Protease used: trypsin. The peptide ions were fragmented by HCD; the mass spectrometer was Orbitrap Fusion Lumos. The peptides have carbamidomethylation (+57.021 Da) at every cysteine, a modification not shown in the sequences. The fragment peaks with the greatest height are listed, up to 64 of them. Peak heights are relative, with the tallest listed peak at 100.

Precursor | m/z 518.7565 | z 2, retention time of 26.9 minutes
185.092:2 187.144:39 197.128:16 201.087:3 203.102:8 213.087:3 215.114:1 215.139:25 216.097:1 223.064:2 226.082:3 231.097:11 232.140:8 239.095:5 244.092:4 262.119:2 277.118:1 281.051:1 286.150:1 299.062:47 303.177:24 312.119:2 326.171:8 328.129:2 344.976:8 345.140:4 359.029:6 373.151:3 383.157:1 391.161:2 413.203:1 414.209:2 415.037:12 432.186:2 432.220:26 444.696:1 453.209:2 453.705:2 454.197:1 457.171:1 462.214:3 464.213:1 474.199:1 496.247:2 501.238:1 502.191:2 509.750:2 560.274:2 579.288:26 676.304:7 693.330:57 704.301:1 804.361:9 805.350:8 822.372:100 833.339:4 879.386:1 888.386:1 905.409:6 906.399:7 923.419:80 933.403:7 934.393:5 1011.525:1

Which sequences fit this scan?
ITENFEAGR [confident, 99%]

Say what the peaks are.
  187.144 a2
  197.128 b2-H2O
  201.087 EA internal
  203.102 TE-CO internal
  213.087 TE-H2O internal
  215.114 y2-NH3
  215.139 b2
  216.097 EN-CO internal
  226.082 EN-H2O internal
  231.097 TE internal
  232.140 y2
  244.092 EN internal
  262.119 NF internal
  277.118 FE internal
  286.150 y3-NH3
  303.177 y3
  326.171 b3-H2O
  345.140 TEN internal
  373.151 ENF-H2O internal
  391.161 ENF internal
  414.209 y4-H2O
  432.220 y4
  453.209 y8-H2O^2
  453.705 y8-NH3^2
  462.214 y8^2
  509.750 precursor-H2O^2
  579.288 y5
  676.304 y6-NH3
  693.330 y6
  804.361 y7-H2O
  805.350 y7-NH3
  822.372 y7
  905.409 y8-H2O
  906.399 y8-NH3
  923.419 y8

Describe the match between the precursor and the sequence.
Theoretical m/z = 518.7565, thus error = -0.1 ppm.

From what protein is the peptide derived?
Cysteine synthase 2 (CTHT_0060870, G0SF56, Chaetomium thermophilum), residues 337 to 345.